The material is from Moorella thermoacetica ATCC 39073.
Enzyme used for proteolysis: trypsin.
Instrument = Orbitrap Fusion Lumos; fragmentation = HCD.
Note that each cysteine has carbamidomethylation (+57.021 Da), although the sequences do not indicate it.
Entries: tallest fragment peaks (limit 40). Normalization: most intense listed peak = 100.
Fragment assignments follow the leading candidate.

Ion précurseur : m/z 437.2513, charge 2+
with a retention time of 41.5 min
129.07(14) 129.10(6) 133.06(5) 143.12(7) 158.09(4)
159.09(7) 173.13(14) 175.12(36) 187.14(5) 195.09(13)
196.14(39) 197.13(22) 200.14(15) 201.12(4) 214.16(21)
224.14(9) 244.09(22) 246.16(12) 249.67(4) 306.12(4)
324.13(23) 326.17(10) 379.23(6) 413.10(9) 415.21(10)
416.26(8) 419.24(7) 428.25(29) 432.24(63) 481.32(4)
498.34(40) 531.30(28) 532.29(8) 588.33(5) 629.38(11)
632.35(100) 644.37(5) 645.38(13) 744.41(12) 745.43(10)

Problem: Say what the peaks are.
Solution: 158.09 = y1-NH3 | 159.09 = immonium W | 173.13 = int. TV-CO | 175.12 = y1 | 201.12 = int. TV | 214.16 = a2 | 224.14 = b2-H2O | 246.16 = y2 | 326.17 = b3-NH3 | 415.21 = y3-NH3 | 428.25 = parent-H2O^2 | 432.24 = y3 | 531.30 = y4 | 632.35 = y5

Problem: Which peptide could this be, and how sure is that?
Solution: QITVWAR (confidence 99%)

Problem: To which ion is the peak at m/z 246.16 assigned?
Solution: That peak, m/z 246.16, is y2: the last 2 residues (AR), charge 1+.

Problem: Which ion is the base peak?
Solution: m/z 632.35 corresponds to y5, i.e. the last 5 residues (TVWAR), charge 1+.